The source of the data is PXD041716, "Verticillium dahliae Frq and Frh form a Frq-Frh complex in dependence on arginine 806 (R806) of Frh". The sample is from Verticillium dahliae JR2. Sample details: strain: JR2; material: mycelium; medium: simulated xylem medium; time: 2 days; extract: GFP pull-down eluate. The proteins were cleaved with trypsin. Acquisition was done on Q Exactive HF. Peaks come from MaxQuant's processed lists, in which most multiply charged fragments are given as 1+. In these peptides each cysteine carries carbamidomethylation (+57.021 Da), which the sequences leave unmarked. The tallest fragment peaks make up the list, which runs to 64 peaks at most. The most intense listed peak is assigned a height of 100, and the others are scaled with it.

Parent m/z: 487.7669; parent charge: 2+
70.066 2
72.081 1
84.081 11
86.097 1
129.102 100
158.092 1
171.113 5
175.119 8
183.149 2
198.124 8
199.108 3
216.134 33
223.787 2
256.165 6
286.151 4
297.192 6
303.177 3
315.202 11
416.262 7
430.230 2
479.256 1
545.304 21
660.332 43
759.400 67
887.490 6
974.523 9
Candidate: SKVDELQR - 99%
PTMs: none | Elemental formula: C40H71N13O15 | Calculated monoisotopic mass: 973.5193 Da | Error: -0.0 ppm | Share of listed intensity explained: 68% | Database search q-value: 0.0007 | Source protein: 60S ribosomal protein L36 (BJF96_g7435, A0A2J8BWR1) | Measured neutral mass: 973.519 Da | Order not shown by the fragments: none
Fragment ions:
y(1)	175.119
y(2)	303.177
y(3)	416.262
y(4)	545.304
y(5)	660.332
y(6)	759.400
y(7)	887.490
b(2)	216.134
b(3)	315.202
b(4)	430.230
y(1)-NH3	158.092
y(2)-NH3	286.151
b(2)-H2O	198.124
b(2)-NH3	199.108
b(3)-H2O	297.192
parent-NH3++	479.256
parent	974.523
imm. V	72.081
imm. K-NH3	84.081
imm. L/I	86.097